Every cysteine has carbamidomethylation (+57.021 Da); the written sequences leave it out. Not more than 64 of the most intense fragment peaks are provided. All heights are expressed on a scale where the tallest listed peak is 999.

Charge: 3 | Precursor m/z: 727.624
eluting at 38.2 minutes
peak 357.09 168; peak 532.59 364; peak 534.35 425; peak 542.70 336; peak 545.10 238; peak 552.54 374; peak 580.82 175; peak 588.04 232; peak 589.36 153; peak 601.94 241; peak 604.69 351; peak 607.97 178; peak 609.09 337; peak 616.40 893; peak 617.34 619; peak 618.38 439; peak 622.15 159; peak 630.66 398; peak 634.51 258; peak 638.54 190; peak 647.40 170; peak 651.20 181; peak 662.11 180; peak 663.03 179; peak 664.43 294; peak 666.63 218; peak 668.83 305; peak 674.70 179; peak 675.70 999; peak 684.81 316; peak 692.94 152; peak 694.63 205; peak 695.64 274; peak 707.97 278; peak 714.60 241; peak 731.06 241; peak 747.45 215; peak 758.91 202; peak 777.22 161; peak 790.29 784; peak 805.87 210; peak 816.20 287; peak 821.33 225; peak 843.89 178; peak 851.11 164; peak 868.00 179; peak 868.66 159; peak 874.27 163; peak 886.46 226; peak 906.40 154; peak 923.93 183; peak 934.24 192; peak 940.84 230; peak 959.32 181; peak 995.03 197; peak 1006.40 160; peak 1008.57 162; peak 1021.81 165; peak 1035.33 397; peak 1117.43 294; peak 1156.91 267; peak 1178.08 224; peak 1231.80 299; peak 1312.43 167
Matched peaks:
m/z 534.35: y5
m/z 747.45: y7
m/z 616.40: y11++
m/z 940.84: y17++
m/z 647.40: b6
m/z 821.33: b8
m/z 843.89: b16-H2O++
ID: DDAEESSSEPEEENVGNDTK
Confidence: probable
Modified residues: none
Elemental formula: C84H129N23O45
Theoretical neutral mass: 2179.8513 Da
Matched intensity: 13%
Protein's organism: Homo sapiens
Observed mass: 2179.850 Da
Residues the ladder does not order: D1-A3, E4-S6, P10-E13, N14-V15, G16-K20

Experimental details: The sample is from Homo sapiens. Sample details: strain: HEK293 Flp-In T-REx; material: centrosome-nucleus complexes; extract: streptavidin pull-down (BioID). The enzyme used for digestion was trypsin. Fragmentation: CID; instrument: Orbitrap Fusion. Fragment masses are of low resolution, good to about 0.5 m/z.